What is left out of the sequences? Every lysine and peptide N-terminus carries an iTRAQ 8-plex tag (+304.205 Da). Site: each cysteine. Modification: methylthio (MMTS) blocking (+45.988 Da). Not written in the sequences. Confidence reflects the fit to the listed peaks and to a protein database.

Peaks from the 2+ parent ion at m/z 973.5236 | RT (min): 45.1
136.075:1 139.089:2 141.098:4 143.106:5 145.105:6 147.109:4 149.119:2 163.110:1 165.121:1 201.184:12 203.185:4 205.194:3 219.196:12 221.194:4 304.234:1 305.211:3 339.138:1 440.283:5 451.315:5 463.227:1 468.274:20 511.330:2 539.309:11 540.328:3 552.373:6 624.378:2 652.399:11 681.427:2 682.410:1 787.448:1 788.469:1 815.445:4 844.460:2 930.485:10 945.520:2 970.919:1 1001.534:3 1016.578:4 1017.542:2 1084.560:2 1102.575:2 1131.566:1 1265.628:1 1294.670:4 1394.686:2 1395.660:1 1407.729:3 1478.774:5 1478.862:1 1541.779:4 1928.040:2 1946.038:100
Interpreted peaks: [(451.315, "y1 +K"), (552.373, "y2 +T"), (844.460, "y4 +YE"), (945.520, "y5 +T"), (1131.566, "y7 +DA"), (1294.670, "y8 +Y"), (1407.729, "y9 +L"), (1478.774, "y10 +A"), (468.274, "b1 +Y"), (539.309, "b2 +A"), (652.399, "b3 +L"), (815.445, "b4 +Y"), (930.485, "b5 +D"), (1001.534, "b6 +A"), (1102.575, "b7 +T"), (1265.628, "b8 +Y"), (1394.686, "b9 +E"), (1084.560, "b7-H2O"), (440.283, "a1"), (1946.038, "parent"), (136.075, "imm Y"), (305.211, "tag ion")]
Possible sequences:
1. YALYDATYETK (firm, 99%)
Modifications: only the fixed ones; Molecular formula: C76[13C]14H136N18[15N]2O27; Matched intensity: 69%; Backbone bonds with an ion: 10 of 10; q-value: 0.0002; Neutral mass: 1945.033 Da

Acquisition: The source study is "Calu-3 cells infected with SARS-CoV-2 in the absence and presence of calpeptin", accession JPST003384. Sample from Homo sapiens. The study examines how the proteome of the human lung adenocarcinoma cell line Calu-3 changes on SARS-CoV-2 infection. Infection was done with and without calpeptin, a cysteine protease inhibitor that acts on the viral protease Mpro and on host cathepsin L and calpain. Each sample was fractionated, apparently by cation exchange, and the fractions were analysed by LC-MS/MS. Sample conditions: strain: Calu-3; material: cells. The digestion used trypsin. Mass spectrometer used: TripleTOF 5600.